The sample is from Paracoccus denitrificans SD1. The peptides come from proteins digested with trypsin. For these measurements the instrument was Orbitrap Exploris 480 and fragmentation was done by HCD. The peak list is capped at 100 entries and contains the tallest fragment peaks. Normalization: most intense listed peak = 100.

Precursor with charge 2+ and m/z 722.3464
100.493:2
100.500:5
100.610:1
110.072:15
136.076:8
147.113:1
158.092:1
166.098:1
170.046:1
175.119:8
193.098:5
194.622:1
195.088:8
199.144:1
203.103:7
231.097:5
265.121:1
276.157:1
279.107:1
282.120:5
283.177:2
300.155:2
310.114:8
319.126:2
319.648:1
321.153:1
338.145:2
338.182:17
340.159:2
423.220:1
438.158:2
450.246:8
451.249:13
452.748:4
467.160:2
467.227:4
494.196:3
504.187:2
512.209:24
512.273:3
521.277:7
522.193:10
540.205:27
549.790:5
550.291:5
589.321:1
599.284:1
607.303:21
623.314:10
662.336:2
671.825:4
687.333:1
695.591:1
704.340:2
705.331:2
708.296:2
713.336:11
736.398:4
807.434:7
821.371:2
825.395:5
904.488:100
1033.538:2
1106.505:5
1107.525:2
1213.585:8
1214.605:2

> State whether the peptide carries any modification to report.
Yes. The peptide carries the following: deamidation on N3.

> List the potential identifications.
1. TEN(deam)GHPALGVEYR [near certain]

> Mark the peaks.
110.072 imm(H), 136.076 imm(Y), 158.092 y1-NH3+, 175.119 y1+, 195.088 internal GH, 203.103 a2+, 231.097 b2+, 310.114 internal N(deam)GH, 321.153 y2-NH3+, 338.182 y2+, 452.748 y8++, 467.227 y3+, 512.209 a5+, 512.273 y9-H2O++, 521.277 y9++, 522.193 b5-H2O+, 540.205 b5+, 549.790 y10++, 550.291 y10++ iso1, 607.303 y11++, 623.314 y5+, 671.825 y12++, 708.296 b7+, 713.336 precursor-H2O++, 736.398 y6+, 807.434 y7+, 821.371 b8+, 904.488 y8+, 1106.505 b11+, 1213.585 y11+

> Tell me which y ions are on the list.
y1, y2, y3, y5, y6, y7, y8, y9, y10, y11 and y12.

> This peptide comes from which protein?
DUF1852 domain-containing protein (Pden_1354, A1B1R2), residues 186 to 198.